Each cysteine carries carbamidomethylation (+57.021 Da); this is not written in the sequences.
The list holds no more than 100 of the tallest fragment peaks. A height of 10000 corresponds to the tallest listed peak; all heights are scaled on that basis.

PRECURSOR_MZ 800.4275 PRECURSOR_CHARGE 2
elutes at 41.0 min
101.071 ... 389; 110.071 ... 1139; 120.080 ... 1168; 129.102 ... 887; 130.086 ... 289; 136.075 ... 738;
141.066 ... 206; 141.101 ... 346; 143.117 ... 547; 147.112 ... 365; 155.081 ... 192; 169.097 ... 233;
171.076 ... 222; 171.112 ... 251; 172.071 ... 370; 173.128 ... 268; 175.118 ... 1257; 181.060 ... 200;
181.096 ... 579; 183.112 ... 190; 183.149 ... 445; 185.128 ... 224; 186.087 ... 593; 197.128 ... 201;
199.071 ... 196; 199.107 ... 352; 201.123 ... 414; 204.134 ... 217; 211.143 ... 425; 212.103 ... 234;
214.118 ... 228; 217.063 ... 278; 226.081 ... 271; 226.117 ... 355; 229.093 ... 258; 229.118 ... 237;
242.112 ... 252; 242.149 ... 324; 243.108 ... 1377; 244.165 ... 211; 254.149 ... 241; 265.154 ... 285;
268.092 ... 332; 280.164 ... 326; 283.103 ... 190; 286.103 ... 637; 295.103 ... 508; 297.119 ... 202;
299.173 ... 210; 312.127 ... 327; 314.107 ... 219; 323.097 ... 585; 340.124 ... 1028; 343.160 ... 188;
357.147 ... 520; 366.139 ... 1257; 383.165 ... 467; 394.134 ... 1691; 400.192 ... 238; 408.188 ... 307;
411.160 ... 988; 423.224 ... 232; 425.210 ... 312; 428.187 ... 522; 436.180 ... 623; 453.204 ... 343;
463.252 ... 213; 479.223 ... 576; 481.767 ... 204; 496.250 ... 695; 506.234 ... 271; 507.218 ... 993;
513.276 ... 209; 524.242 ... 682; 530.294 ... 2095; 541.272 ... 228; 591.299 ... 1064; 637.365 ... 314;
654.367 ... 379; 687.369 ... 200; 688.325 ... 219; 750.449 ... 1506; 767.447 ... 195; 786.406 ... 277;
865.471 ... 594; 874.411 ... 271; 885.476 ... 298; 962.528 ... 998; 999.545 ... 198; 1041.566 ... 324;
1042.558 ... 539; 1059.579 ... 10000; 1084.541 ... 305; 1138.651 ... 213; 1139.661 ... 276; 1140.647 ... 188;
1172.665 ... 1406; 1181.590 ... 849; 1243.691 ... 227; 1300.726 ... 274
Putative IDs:
#1 ANNGALPPDLSYIVR: firm
Mods: none; Formula: C71H114N20O22; Theoretical neutral mass: 1598.8417 Da; Mass error: -0.8 ppm; Explained intensity: 54%; Protein: Cytochrome c1, heme protein, mitochondrial (CYC1, P08574); Protein positions: 188-202; Measured neutral mass: 1598.840 Da; Residues the ladder does not order: A1-N2, S11-V14
Identified fragments: 136.075 = Imm-Y, 172.071 = int NG, 173.128 = int LS-CO, 175.118 = y_1, 183.112 = int LS-H2O, 183.149 = int LP-CO, 185.128 = int AL, 186.087 = b_2, 201.123 = int LS, 211.143 = int LP, 229.093 = int NN, 229.118 = int DL, 242.149 = int GAL, 243.108 = int NGA, 283.103 = b_3-NH3, 340.124 = b_4-NH3, 357.147 = b_4, 400.192 = a_5, 411.160 = b_5-NH3, 423.224 = int LPPD, 428.187 = b_5, 463.252 = int SYIV, 481.767 = y_8++, 513.276 = a_6, 524.242 = b_6-NH3, 530.294 = y_9++, 541.272 = b_6, 637.365 = y_5, 750.449 = y_6, 865.471 = y_7, 962.528 = y_8, 1041.566 = y_9-H2O, 1042.558 = y_9-NH3, 1059.579 = y_9, 1172.665 = y_10, 1243.691 = y_11, 1300.726 = y_12

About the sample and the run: Sample origin: Homo sapiens. Fragmentation by HCD.